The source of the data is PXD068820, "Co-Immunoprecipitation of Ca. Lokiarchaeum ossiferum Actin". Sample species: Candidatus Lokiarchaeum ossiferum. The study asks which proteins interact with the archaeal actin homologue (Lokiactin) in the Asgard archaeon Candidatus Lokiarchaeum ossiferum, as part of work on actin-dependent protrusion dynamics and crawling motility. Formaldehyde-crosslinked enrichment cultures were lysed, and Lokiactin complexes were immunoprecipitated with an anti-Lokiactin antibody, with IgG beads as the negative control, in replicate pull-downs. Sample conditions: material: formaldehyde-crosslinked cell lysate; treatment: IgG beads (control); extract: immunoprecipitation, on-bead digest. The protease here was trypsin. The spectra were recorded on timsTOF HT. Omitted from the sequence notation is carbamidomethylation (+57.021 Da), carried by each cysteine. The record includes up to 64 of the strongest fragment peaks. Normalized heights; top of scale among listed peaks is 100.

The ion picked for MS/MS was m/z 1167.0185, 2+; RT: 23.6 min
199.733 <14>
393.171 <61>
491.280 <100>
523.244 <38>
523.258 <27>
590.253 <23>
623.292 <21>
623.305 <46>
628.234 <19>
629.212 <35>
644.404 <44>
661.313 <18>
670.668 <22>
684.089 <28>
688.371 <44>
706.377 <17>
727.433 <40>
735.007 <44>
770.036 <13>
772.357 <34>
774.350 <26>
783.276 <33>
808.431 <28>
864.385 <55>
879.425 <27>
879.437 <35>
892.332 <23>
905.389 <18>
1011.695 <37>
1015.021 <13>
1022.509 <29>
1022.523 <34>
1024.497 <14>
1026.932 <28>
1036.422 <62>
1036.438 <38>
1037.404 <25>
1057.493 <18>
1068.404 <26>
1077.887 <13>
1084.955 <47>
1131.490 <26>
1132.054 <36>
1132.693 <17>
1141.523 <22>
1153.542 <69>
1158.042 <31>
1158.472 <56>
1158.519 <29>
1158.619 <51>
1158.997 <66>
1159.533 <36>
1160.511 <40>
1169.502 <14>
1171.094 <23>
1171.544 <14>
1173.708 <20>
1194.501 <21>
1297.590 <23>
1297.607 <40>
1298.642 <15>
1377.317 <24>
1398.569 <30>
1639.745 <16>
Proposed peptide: APN(-nh3)TPASGANGDGSMSQTQSGSTVK
Reliability: 20%
Other possibilities: APNTPASGAN(-nh3)GDGSMSQTQSGSTVK 15%; something else 65%
The doubt is over which residue is modified.
Fragment assignments for the leading candidate:
491.280	y5
688.371	y7-H2O
706.377	y7
864.385	b10
1022.509	y10
1036.438	b12
1131.490	y24++
1153.542	y11
1158.519	prec-NH3++
1297.607	y13
1398.569	b16